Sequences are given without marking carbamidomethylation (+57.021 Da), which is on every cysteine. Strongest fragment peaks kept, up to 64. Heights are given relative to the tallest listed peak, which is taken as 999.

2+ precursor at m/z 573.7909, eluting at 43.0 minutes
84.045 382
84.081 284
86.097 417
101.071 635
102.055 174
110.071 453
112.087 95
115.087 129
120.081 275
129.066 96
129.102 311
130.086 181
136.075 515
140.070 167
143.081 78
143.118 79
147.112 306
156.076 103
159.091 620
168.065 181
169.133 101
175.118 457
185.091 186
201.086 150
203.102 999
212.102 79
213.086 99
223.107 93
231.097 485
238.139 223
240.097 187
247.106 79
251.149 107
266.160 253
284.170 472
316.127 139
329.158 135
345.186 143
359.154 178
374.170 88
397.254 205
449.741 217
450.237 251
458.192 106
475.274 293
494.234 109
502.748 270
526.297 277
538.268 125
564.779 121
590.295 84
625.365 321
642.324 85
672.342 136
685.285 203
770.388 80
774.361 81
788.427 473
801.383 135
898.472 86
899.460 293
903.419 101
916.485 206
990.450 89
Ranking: {"TEQYVELHK": "almost certain, 99%"}
Mods: none
Bonds covered: 7 of 8
Protein match: Gephyrin (Gphn, Q8BUV3)
Fragment assignments:
84.05 → E-H2O immonium
84.08 → K-NH3 immonium
86.10 → L/I immonium
101.07 → Q immonium
102.06 → E immonium
110.07 → H immonium
129.10 → y1-H2O
130.09 → y1-NH3
136.08 → Y immonium
147.11 → y1
203.10 → a2
213.09 → b2-H2O
231.10 → b2
251.15 → internal-LH
266.16 → y2-H2O
284.17 → y2
359.15 → b3
397.25 → y3
449.74 → y7-H2O^2
450.24 → y7-NH3^2
526.30 → y4
625.37 → y5
788.43 → y6
898.47 → y7-H2O
899.46 → y7-NH3
916.49 → y7

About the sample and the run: Sample source (organism): Mus musculus. Sample conditions: genotype: wild type. Digestion of the proteins employed trypsin. Spectra were acquired by HCD fragmentation; the instrument was Q Exactive Plus.